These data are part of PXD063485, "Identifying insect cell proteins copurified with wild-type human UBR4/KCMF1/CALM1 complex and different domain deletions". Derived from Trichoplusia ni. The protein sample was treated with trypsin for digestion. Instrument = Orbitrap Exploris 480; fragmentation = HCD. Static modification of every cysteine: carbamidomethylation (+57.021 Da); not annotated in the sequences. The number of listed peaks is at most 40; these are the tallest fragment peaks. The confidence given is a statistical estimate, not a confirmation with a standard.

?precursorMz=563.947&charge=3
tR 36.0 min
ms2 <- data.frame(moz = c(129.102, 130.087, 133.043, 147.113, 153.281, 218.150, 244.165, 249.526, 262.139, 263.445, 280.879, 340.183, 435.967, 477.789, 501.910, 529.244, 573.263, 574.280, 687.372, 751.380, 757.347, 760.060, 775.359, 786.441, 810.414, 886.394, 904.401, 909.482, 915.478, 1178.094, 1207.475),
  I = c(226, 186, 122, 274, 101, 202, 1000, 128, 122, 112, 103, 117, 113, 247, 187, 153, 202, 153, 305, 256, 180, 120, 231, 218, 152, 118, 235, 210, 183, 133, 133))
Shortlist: {"KQSNDTTEVLNTDPK": "secure, 99%"}
Mods: none; Explained intensity: 56%; Bonds covered: 7 of 14; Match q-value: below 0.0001; Organism: Trichoplusia ni; Measured neutral mass: 1688.819 Da; Order not shown by the fragments: K1-D5, N11-D13
What each peak is: [(244.165, "y2"), (687.372, "y6"), (147.113, "y1"), (904.401, "b8"), (775.359, "b7"), (129.102, "y1-H2O"), (786.441, "y7"), (573.263, "b5"), (130.087, "y1-NH3"), (915.478, "y8"), (757.347, "b7-H2O"), (574.280, "y5"), (886.394, "b8-H2O")]